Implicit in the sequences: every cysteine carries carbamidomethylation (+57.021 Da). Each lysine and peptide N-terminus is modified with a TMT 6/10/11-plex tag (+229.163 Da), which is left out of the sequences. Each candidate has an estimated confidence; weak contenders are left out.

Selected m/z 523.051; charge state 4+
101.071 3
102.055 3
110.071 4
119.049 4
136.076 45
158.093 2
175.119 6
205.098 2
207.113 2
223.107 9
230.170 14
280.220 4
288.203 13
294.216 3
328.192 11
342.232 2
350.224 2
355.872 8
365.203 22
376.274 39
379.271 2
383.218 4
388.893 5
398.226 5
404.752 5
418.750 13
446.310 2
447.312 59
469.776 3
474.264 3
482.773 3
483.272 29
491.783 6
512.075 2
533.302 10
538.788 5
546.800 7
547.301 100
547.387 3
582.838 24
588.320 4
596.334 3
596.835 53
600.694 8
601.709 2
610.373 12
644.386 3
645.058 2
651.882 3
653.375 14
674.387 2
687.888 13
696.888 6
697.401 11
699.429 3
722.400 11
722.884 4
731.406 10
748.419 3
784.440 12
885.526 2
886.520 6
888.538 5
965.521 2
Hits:
1. LRAEHEQVLSSYAK - 0.99
Formula: C87[13C]8H155N23[15N]2O27
Bond coverage: 10 of 13
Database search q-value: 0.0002
From protein: Lamin-B1 (LMNB1, P14731)
Taxon: Gallus gallus
Measured neutral mass: 2088.175 Da
Stretches of unproven order: L1-E4
What each peak is:
101.071 3 Q immonium
102.055 3 E immonium
110.071 4 H immonium
119.049 4 ?
136.076 45 Y immonium
158.093 2 ?
175.119 6 ?
205.098 2 ?
207.113 2 ?
223.107 9 ?
230.170 14 cleaved tag
280.220 4 ?
288.203 13 ?
294.216 3 ?
328.192 11 ?
342.232 2 ?
350.224 2 b4^2+
355.872 8 ?
365.203 22 b7^3+
376.274 39 y1
379.271 2 ?
383.218 4 ?
388.893 5 ?
398.226 5 b8^3+
404.752 5 ?
418.750 13 b5^2+
446.310 2 ?
447.312 59 y2
469.776 3 ?
474.264 3 b6-H2O^2+
482.773 3 ?
483.272 29 b6^2+
491.783 6 ?
512.075 2 ?
533.302 10 ?
538.788 5 b7-NH3^2+
546.800 7 ?
547.301 100 b7^2+
547.387 3 ?
582.838 24 ?
588.320 4 b8-NH3^2+
596.334 3 ?
596.835 53 b8^2+
600.694 8 ?
601.709 2 ?
610.373 12 y3
644.386 3 ?
645.058 2 ?
651.882 3 ?
653.375 14 b9^2+
674.387 2 ?
687.888 13 b10-H2O^2+
696.888 6 b10^2+
697.401 11 y4
699.429 3 b4
722.400 11 ?
722.884 4 ?
731.406 10 b11-H2O^2+
748.419 3 ?
784.440 12 y5
885.526 2 ?
886.520 6 ?
888.538 5 ?
965.521 2 b6

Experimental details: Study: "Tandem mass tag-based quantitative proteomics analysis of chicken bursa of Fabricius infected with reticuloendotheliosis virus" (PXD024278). Biological source: Gallus gallus. Experimental condition: strain: specific-pathogen-free chicken; material: bursa of Fabricius; fraction: 5. Protease used: trypsin. Recorded with HCD fragmentation (instrument: Q Exactive Plus).